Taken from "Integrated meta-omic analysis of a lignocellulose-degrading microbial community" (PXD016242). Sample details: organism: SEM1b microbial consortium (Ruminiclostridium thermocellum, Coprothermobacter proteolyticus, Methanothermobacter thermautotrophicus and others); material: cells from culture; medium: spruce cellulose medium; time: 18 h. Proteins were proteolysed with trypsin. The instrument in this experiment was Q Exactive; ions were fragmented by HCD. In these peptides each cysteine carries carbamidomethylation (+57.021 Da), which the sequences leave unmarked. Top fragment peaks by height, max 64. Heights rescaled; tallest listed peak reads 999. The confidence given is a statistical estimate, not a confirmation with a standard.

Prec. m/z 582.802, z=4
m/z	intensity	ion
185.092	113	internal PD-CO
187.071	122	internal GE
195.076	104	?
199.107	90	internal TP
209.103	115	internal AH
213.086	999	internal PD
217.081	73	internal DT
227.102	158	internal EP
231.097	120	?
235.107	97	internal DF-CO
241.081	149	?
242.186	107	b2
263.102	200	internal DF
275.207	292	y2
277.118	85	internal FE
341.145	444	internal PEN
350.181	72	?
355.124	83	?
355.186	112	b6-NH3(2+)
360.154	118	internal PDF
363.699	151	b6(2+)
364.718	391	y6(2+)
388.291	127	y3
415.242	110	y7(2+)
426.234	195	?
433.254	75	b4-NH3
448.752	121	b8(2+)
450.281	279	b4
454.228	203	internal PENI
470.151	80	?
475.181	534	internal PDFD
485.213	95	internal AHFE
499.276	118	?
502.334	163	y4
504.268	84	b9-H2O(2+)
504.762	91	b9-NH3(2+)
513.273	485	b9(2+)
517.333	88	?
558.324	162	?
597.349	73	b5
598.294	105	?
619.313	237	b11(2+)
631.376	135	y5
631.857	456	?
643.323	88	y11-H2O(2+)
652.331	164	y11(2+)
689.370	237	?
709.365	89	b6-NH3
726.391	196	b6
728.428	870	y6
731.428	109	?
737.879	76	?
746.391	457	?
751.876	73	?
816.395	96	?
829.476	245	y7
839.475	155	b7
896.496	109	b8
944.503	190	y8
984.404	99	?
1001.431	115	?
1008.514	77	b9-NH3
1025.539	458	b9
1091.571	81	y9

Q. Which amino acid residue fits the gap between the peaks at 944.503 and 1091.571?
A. Between the peaks lies a gap of 147.068, matching phenylalanine (F), for which the residue mass is 147.068.

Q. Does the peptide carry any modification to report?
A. Modifications to report: none.

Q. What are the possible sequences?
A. KIAHFEIGEPDFDTPENIKK
Probability correct: 0.99

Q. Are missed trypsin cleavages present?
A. The peptide has 2, after K1 and K19.